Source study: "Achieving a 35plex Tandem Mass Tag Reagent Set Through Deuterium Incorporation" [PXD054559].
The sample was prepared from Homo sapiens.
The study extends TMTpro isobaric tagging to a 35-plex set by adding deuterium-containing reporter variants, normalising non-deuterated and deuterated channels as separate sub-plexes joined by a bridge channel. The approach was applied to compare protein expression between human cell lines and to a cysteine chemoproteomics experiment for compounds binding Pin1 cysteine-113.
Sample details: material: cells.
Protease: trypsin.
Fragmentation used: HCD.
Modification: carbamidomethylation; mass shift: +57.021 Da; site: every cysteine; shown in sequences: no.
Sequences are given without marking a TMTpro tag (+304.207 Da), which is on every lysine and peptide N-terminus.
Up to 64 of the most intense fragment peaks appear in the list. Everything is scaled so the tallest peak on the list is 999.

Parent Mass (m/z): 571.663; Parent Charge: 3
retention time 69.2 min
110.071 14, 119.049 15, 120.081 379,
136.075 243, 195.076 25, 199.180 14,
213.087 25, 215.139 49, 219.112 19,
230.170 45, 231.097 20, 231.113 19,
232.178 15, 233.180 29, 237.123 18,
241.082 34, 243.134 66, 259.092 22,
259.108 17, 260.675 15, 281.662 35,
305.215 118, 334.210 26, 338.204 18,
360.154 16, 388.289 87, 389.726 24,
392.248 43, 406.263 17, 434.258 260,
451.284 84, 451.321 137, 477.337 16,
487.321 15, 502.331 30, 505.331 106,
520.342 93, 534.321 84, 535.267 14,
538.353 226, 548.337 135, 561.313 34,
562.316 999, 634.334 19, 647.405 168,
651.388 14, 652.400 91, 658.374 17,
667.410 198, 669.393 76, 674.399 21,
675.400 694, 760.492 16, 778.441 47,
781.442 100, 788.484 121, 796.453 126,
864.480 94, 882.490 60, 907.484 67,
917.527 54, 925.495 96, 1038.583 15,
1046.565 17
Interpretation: EQILEEFS[-18.0106]K [0.90]
PTMs: dehydration on S8 | Molecular formula: C66[13C]14H127N13[15N]4O23 | Explained intensity: 69% | Bond coverage: 8 of 8 | Protein: Heterogeneous nuclear ribonucleoprotein Q (SYNCRIP, O60506) | Residues: 257-265 | Measured neutral mass: 1711.967 Da
Matched peaks: 120.081: imm F | 215.139: internal LE-CO | 231.097: internal EE-CO | 241.082: internal EE-H2O | 243.134: internal LE | 259.092: internal EE | 260.675: y2++ | 305.215: intact tag | 334.210: y3++ | 389.726: y4-H2O++ | 406.263: a1+ | 434.258: b1+ | 451.321: y1+ | 502.331: y2-H2O+ | 520.342: y2+ | 534.321: a2+ | 562.316: b2+ | 647.405: a3+ | 658.374: b3-NH3+ | 667.410: y3+ | 675.400: b3+ | 760.492: a4+ | 778.441: y4-H2O+ | 788.484: b4+ | 796.453: y4+ | 907.484: y5-H2O+ | 917.527: b5+ | 925.495: y5+ | 1038.583: y6+ | 1046.565: b6+